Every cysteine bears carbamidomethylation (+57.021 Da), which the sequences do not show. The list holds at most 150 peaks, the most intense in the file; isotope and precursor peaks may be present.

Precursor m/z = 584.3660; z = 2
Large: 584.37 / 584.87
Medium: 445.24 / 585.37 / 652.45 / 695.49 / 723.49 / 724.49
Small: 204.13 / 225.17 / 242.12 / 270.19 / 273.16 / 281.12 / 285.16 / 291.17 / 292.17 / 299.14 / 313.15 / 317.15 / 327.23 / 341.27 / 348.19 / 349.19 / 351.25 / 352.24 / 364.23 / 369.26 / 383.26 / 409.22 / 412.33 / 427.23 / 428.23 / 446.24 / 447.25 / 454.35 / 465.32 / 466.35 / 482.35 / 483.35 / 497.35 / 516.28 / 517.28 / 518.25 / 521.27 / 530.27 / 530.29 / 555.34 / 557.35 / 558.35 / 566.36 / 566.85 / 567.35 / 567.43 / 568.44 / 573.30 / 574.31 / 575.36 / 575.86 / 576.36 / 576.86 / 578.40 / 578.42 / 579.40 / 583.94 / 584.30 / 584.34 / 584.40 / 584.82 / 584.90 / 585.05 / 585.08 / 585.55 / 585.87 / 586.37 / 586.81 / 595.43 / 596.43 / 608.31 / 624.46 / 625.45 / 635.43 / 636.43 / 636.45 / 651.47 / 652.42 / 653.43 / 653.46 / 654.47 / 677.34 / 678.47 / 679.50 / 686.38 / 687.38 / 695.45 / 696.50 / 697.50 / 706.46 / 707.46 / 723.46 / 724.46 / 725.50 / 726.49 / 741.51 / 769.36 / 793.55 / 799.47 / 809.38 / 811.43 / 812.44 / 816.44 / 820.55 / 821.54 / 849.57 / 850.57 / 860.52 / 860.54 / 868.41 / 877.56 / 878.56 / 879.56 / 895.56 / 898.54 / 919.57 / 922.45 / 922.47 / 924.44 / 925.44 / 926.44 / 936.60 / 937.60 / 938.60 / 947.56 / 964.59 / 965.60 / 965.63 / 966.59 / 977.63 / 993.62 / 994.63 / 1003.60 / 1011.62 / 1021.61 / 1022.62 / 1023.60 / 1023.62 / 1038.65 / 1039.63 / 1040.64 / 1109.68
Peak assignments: 204.13 [y2 +GK], 291.17 [y3 +S], 348.19 [y4 +G], 445.24 [y5 +P], 516.28 [y6 +A], 573.30 [y7 +G], 686.38 [y8 +L], 799.47 [y9 +I], 898.54 [y10 +V], 1011.62 [y11 +L], 270.19 [b2 +RL], 369.26 [b3 +V], 482.35 [b4 +I], 595.43 [b5 +L], 652.45 [b6 +G], 723.49 [b7 +A], 820.55 [b8 +P], 877.56 [b9 +G], 964.59 [b10 +S], 1021.61 [b11 +G], 273.16 [y3-H2O], 427.23 [y5-H2O], 351.25 [b3-H2O], 352.24 [b3-NH3], 465.32 [b4-NH3], 578.40 [b5-NH3], 635.43 [b6-NH3], 706.46 [b7-NH3], 860.54 [b9-NH3], 947.56 [b10-NH3], 1003.60 [b11-H2O], 341.27 [a3], 454.35 [a4], 567.43 [a5], 624.46 [a6], 695.49 [a7], 849.57 [a9], 936.60 [a10], 993.62 [a11], 575.36 [p-H2O^2+], 584.37 [p^2+], 299.14 [internal PGSG], 313.15 [internal APGS], 292.17 [y3 isotope], 349.19 [y4 isotope], 446.24 [y5 isotope], 447.25 [y5 2nd isotope], 483.35 [b4 isotope], 517.28 [y6 isotope], 568.44 [a5 isotope], 574.31 [y7 isotope], 575.86 [p-H2O^2+ isotope], 576.36 [p-H2O^2+ 2nd isotope], 576.86 [p-H2O^2+ 3rd isotope], 584.87 [p^2+ isotope], 596.43 [b5 isotope], 636.43 [b6-NH3 isotope], 653.46 [b6 isotope], 687.38 [y8 isotope], 696.50 [a7 isotope], 697.50 [a7 2nd isotope], 707.46 [b7-NH3 isotope], 724.49 [b7 isotope], 725.50 [b7 2nd isotope], 878.56 [b9 isotope], 879.56 [b9 2nd isotope], 937.60 [a10 isotope], 938.60 [a10 2nd isotope], 965.60 [b10 isotope], 966.59 [b10 2nd isotope], 994.63 [a11 isotope], 1022.62 [b11 isotope], 1023.62 [b11 2nd isotope]
Best hit: RLVILGAPGSGK
P(correct): 99%
Could also be: none
Modifications: none
Formula: C52H94N16O14
Mass error: +3.3 ppm
Intensity explained: 84%
Measured neutral mass: 1166.717 Da

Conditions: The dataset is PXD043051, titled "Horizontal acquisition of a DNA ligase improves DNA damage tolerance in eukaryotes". Organism: Adineta vaga. The sample: material: whole animal soluble protein extract. The protease used was trypsin. Data acquired on timsTOF Pro.